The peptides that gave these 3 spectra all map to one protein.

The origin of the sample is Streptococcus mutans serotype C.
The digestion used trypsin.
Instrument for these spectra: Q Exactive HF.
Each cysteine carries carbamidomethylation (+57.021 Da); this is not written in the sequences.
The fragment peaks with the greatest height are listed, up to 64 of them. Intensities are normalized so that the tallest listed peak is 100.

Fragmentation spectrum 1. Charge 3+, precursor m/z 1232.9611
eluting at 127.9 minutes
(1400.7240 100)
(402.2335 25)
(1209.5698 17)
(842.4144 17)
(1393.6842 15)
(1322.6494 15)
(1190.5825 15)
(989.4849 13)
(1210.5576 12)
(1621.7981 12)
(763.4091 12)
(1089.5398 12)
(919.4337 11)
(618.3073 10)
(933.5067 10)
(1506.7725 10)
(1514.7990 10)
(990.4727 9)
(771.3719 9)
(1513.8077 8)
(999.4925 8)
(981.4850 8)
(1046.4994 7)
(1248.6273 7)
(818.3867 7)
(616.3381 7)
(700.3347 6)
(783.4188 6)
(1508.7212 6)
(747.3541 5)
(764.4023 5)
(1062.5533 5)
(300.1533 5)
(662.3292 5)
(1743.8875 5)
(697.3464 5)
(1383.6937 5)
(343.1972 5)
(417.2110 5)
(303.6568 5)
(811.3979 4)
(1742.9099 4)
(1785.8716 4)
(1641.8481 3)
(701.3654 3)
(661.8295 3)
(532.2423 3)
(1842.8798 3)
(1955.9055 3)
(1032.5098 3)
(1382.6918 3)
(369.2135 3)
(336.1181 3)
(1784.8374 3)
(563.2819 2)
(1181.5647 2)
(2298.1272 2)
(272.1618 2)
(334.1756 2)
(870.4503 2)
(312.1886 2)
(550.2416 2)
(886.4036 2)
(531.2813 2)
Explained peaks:
  402.2335 y4
  531.2813 y5 +E
  618.3073 y6 +S
  747.3541 y7 +E
  818.3867 y8 +A
  919.4337 y9 +T
  1032.5098 y10 +L
  1089.5398 y11 +G
  1190.5825 y12 +T
  1400.7240 y14 +PI
  1513.8077 y15 +I
  1641.8481 y16 +Q
  1742.9099 y17 +T
  334.1756 b3 +SFV
  563.2819 b5 +TQ
  700.3347 b6 +H
  771.3719 b7 +A
  842.4144 b8 +A
  989.4849 b9 +F
  1046.4994 b10 +G
  1209.5698 b11 +Y
  1322.6494 b12 +L
  661.8295 b12++
  1393.6842 b13 +A
  697.3464 b13++
  1506.7725 b14 +L
  1621.7981 b15 +D
  811.3979 b15++
  1784.8374 b16 +Y
  1383.6937 y14-NH3
  417.2110 b4-H2O
  1181.5647 a11
  272.1618 internal GLT
  300.1533 internal ALD
  312.1886 internal PIT
  336.1181 internal DYG
  343.1972 internal LTQ
  369.2135 internal PITG
  1514.7990 y15 M+1
Suggested sequence: SFVTQHAAFGYLALDYGLTQIPITGLTAESEPSAK 99%

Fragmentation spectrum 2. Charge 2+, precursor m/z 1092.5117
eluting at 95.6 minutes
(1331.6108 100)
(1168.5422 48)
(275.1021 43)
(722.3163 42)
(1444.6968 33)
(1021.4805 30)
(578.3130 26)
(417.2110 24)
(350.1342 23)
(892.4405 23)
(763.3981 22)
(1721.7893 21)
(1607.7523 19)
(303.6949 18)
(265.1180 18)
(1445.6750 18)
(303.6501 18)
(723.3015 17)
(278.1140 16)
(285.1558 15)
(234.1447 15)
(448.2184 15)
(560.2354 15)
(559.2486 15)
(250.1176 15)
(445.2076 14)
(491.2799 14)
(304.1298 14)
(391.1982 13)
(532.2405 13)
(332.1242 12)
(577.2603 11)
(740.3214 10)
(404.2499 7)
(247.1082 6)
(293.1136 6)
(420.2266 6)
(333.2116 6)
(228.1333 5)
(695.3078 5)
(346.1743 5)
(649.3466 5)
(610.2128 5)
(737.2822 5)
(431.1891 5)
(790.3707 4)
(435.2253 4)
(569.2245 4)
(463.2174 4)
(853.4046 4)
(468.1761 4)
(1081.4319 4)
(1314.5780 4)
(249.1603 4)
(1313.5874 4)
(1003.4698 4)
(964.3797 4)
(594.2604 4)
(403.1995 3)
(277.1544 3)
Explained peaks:
  234.1447 y2 +SK
  333.2116 y3 +V
  404.2499 y4 +A
  491.2799 y5 +S
  578.3130 y6 +S
  649.3466 y7 +A
  763.3981 y8 +N
  892.4405 y9 +E
  1021.4805 y10 +E
  1168.5422 y11 +F
  1331.6108 y12 +Y
  1444.6968 y13 +I
  1607.7523 y14 +Y
  1721.7893 y15 +N
  293.1136 b2 +EY
  350.1342 b3 +G
  463.2174 b4 +I
  577.2603 b5 +N
  740.3214 b6 +Y
  853.4046 b7 +I
  1003.4698 y10-H2O
  1313.5874 y12-H2O
  1314.5780 y12-NH3
  275.1021 b2-H2O
  332.1242 b3-H2O
  445.2076 b4-H2O
  559.2486 b5-H2O
  560.2354 b5-NH3
  722.3163 b6-H2O
  723.3015 b6-NH3
  265.1180 a2
  435.2253 a4
  228.1333 internal IN
  249.1603 internal YI-CO
  250.1176 internal NY-CO
  277.1544 internal YI
  278.1140 internal NY
  285.1558 internal GIN
  391.1982 internal INY
  448.2184 internal YGIN
  569.2245 internal YFEE
Suggested sequence: EYGINYIYFEENASSAVSK 99%

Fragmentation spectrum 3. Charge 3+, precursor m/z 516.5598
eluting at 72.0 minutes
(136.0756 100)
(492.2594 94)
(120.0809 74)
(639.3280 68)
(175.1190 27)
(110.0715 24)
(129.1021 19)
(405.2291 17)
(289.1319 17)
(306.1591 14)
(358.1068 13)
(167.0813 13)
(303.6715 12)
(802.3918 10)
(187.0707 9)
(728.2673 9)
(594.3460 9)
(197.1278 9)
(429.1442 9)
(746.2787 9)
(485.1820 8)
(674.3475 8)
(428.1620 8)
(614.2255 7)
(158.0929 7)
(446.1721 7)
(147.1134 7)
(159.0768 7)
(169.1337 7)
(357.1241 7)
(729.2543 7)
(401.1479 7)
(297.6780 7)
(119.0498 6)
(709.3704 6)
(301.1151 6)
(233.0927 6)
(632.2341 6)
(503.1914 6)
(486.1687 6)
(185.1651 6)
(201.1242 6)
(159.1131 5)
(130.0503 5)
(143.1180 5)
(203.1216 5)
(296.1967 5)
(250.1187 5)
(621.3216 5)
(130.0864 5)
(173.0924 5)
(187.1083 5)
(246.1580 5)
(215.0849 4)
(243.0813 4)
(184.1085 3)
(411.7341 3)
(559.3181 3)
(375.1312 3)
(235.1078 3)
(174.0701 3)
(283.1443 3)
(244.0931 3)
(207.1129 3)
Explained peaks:
  175.1190 y1 +R
  306.1591 y2 +M
  405.2291 y3 +V
  492.2594 y4 +S
  639.3280 y5 +F
  802.3918 y6 +Y
  375.1312 b3 +QMD
  446.1721 b4 +A
  503.1914 b5 +G
  632.2341 b6 +E
  746.2787 b7 +N
  158.0929 y1-NH3
  289.1319 y2-NH3
  621.3216 y5-H2O
  243.0813 b2-NH3
  357.1241 b3-H2O
  358.1068 b3-NH3
  428.1620 b4-H2O
  429.1442 b4-NH3
  485.1820 b5-H2O
  486.1687 b5-NH3
  614.2255 b6-H2O
  728.2673 b7-H2O
  729.2543 b7-NH3
  159.0768 internal DA-CO
  159.1131 internal SV-CO
  187.0707 internal DA
  187.1083 internal SV
  207.1129 internal FS-CO
  235.1078 internal FS
  244.0931 internal EN
  301.1151 internal GEN
  120.0809 Imm-F
  136.0756 Imm-Y
Suggested sequence: QMDAGENYFSVMR 99%

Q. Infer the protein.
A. Zinc ABC transporter substrate-binding protein AdcA (IGS65_001820, A0AAX1K462).

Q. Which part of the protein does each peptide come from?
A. SFVTQHAAFGYLALDYGLTQIPITGLTAESEPSAK (202-236), EYGINYIYFEENASSAVSK (247-265), QMDAGENYFSVMR (288-300).

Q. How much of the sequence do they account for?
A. Coverage = 67/505 residues = 13%.